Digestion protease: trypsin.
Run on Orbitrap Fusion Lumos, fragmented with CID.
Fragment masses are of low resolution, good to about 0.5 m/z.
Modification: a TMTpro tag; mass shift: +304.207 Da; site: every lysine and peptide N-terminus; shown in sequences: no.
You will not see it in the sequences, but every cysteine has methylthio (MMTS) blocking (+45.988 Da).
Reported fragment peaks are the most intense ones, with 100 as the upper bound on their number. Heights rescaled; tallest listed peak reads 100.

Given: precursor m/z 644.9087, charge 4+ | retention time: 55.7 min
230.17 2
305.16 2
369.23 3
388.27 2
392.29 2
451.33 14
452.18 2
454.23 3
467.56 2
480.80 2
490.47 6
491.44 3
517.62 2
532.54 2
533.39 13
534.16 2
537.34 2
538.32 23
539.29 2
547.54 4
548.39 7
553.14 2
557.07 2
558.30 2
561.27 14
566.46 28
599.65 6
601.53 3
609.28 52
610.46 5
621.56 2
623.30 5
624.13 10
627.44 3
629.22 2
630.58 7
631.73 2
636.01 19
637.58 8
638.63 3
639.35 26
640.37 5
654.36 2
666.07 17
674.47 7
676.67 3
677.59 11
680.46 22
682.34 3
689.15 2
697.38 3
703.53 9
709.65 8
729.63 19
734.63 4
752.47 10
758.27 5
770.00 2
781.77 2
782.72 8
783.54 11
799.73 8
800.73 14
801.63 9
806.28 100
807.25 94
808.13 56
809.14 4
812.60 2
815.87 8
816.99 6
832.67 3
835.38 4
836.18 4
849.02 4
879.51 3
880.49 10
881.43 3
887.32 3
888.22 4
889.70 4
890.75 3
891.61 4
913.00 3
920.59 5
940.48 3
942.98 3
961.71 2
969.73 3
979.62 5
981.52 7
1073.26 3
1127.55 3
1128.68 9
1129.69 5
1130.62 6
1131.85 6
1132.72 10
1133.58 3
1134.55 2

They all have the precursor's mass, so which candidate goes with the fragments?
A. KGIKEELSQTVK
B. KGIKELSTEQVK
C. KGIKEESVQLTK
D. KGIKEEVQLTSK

Candidate D. The counts of b and y ions that match are 15 for A, 12 for B, 14 for C and 23 for D.

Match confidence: confident, 99%
Fragment ions:
ion	m/z
y1	451.33
y2	538.32
y3	639.35
y4	752.47
y5	880.49
y6	979.62
y11++	920.59
b6++	799.73
b6+++	533.39
b7++	849.02
b7+++	566.46
b8++	913.00
b8+++	609.28
b10+++	680.46
y1 13C	452.18
y2 13C	539.29
y3 13C	640.37
y5 13C	881.43